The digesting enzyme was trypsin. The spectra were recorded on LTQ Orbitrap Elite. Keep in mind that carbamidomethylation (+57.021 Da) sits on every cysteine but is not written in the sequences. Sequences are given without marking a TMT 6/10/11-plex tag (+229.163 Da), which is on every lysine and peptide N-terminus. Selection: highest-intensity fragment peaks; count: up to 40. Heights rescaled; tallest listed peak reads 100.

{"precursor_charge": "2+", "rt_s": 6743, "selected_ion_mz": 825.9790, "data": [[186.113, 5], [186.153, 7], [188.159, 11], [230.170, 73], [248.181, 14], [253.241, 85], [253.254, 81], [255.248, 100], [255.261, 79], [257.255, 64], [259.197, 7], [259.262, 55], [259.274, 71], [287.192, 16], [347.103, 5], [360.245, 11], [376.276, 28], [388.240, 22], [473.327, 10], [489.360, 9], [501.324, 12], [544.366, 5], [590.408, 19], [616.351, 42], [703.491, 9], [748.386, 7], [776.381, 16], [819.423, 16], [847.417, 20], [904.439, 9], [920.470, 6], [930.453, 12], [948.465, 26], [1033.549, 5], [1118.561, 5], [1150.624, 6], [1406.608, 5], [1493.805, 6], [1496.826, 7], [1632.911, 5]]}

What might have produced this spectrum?
1. GTIDCATITIK - 99%

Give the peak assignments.
whole tag 230.170
b4 616.351
y1 376.276
b7 948.465
b2 388.240
b6 847.417
y3 590.408
b1 287.192
b5 776.381
a6 819.423
b7-18 930.453
b3 501.324
a2 360.245
a3 473.327
y4 703.491
y2 489.360
a5 748.386
a1 259.197
a7 920.470
internal DCA 347.103

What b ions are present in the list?
b1, b2, b3, b4, b5, b6 and b7.

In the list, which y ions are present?
y1, y2, y3 and y4.

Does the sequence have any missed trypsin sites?
None present.